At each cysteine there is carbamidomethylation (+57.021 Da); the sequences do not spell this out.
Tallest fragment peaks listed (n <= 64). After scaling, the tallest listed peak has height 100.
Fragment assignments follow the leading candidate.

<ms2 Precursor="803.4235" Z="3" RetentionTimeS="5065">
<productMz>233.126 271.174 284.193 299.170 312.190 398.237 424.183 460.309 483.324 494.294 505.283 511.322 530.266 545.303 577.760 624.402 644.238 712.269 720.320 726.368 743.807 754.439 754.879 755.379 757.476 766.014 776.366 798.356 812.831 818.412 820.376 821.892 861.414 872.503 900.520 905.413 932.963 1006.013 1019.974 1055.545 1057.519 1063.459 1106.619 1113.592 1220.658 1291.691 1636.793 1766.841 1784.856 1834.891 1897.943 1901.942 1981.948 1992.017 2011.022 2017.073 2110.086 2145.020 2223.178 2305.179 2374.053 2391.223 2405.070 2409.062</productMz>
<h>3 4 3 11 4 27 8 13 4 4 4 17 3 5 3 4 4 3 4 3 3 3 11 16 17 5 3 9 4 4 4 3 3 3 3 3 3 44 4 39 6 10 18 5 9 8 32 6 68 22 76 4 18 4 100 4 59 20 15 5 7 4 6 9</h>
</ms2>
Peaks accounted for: a3 271.174 | int. ALV 284.193 | b3 299.170 | b4 398.237 | y4 460.309 | a5 483.324 | b5-NH3 494.294 | y9++ 505.283 | b5 511.322 | y10-NH3++ 545.303 | b6 624.402 | y13++ 726.368 | b7-NH3 754.439 | y14++ 754.879 | y14++ 13C 755.379 | y7 757.476 | y8 872.503 | b8 900.520 | y18++ 1006.013 | y19++ 1055.545 | y10 1106.619 | y11 1220.658 | y12 1291.691 | y16-H2O 1766.841 | y16 1784.856 | y17 1897.943 | y18 2011.022 | y19 2110.086 | y20 2223.178
Proposed peptide: NALVLIFEGCANPHDPTVSILK [0.99]
Modifications: only the fixed ones
Precursor error: -3.4 ppm
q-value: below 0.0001
Source protein: Zona pellucida sperm-binding protein 4-like (LOC118492916, A0A8D0CNQ3)
Measured neutral mass: 2407.249 Da

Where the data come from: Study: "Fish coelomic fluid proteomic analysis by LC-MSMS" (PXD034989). Proteolysis was carried out with trypsin. The instrument in this experiment was timsTOF Pro.